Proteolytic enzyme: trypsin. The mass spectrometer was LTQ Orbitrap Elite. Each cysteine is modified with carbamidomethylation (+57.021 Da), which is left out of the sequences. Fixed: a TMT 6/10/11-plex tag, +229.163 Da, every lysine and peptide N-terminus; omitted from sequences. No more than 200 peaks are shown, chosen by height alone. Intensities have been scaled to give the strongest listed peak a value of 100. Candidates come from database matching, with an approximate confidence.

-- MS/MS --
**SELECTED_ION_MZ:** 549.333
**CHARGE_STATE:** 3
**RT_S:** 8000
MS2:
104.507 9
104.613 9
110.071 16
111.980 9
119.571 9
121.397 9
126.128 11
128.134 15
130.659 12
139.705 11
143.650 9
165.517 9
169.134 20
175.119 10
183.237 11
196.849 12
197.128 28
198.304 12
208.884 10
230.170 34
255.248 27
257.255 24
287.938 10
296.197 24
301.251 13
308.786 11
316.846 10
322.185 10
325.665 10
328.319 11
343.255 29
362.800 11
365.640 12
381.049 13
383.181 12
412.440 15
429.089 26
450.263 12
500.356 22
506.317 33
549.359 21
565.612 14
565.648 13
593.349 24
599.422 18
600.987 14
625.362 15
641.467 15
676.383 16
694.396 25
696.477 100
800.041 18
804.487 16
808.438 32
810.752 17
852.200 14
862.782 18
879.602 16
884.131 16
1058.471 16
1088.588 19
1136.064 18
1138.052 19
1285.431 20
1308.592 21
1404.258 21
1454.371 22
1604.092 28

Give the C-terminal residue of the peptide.
Residue: arginine (R).

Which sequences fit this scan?
#1 LYSTNAAPVVLLR [99%]

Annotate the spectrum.
126.128: tag reporter, 128.134: tag reporter, 175.119: y1, 230.170: cleaved tag, 296.197: int(PVV), 343.255: b1, 500.356: y4, 506.317: b2, 593.349: b3, 599.422: y5, 676.383: b4-H2O, 694.396: b4, 696.477: y6, 808.438: b5

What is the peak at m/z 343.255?
m/z 343.255 corresponds to b1, i.e. the first residue (L), charge 1+.

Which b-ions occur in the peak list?
b1, b2, b3, b4 and b5.